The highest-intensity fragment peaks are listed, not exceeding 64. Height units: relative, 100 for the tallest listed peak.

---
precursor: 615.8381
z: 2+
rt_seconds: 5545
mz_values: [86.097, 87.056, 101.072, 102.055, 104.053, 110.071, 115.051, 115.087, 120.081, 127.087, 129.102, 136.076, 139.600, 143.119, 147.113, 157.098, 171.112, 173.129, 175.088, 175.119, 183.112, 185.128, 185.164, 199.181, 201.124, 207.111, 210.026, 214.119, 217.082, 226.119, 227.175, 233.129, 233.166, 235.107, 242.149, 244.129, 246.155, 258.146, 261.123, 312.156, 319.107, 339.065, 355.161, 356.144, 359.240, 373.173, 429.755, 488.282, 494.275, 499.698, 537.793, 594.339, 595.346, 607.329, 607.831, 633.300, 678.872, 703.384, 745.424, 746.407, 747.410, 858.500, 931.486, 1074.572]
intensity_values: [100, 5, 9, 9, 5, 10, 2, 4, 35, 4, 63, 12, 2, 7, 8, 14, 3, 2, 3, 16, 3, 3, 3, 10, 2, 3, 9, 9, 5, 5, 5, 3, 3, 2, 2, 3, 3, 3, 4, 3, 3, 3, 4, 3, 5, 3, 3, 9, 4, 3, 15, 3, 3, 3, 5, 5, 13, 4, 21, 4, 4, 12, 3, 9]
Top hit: [+43.0058]-ISEIEKEIAR
Confidence: 0.99
Molecular formula: C52H91N15O19
Calculated monoisotopic mass: 1229.6616 Da
Precursor mass error: +0.1 ppm
Intensity explained: 58%
From protein: Developmentally-regulated GTP-binding protein 2 (DRG2, P55039)
Organism: Homo sapiens
Order not fixed by the main ion series: E5-K6
Peak annotations: imm. L/I 86.097 | imm. E 102.055 | a_1+ 129.102 | b_1+ 157.098 | y_1+ 175.119 | internal IA 185.128 | internal SE 217.082 | b_2-H2O+ 226.119 | b_2+ 244.129 | y_2+ 246.155 | internal EK 258.146 | b_3-H2O+ 355.161 | y_3+ 359.240 | b_3+ 373.173 | y_7++ 429.755 | y_4+ 488.282 | y_8++ 494.275 | y_9++ 537.793 | prec-NH3++ 607.329 | y_6+ 745.424 | y_7+ 858.500 | y_9+ 1074.572

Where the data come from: Sampled organism(s): Homo sapiens. Sample details: material: cultured cells; fraction: HILIC fraction 11. Proteins were digested with trypsin. Fragmentation | HCD.